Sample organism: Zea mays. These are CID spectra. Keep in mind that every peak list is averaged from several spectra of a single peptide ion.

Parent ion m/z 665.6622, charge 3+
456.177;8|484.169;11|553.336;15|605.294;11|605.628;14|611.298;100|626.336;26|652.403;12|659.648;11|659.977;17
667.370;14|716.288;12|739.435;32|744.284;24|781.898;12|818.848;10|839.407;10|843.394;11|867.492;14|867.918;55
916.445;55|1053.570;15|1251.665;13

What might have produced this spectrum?
1. YPGDSSHPTWQSVGHVIK (confidence 0.99)

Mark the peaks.
y(5) 553.34, y(17)+++ 611.30, y(11)++ 626.34, y(6) 652.40, prec-H2O+++ 659.65, prec-NH3+++ 659.98, a(7) 716.29, y(7) 739.44, b(7) 744.28, y(14)++ 781.90, b(15)++ 818.85, y(15)++ 839.41, y(8) 867.49, y(16)++ 867.92, y(17)++ 916.45, y(9) 1053.57, y(11) 1251.67